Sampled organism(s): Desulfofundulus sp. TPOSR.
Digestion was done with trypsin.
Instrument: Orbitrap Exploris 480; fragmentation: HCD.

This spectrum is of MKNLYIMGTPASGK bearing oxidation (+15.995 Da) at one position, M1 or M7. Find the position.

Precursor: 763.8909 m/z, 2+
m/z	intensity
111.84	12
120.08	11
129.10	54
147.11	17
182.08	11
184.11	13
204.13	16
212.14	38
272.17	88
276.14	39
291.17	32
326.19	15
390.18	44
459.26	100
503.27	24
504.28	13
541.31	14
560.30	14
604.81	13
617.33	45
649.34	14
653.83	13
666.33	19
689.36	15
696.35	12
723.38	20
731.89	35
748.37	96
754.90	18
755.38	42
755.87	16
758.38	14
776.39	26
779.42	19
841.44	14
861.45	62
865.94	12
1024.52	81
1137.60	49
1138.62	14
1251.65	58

y8 at 748.37, y9 at 861.45 and y10 at 1024.52 can be explained by M1 but not by M7. The modified site is M1, giving M[Oxidation]KNLYIMGTPASGK.

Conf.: secure
Peaks accounted for: {"y1": 147.11, "y2": 204.13, "y3": 291.17, "y5": 459.26, "y6": 560.30, "y7": 617.33, "y8": 748.37, "y9": 861.45, "y10": 1024.52, "y11": 1137.60, "y12": 1251.65, "b2": 276.14, "b3": 390.18, "b4": 503.27, "b5": 666.33, "b6": 779.42, "y1-18": 129.10, "b2-64": 212.14, "b3-64": 326.19, "b12-17(2+)": 653.83, "precursor-64(2+)": 731.89, "precursor-18(2+)": 754.90, "precursor-17(2+)": 755.38, "internal-NLYI": 504.28}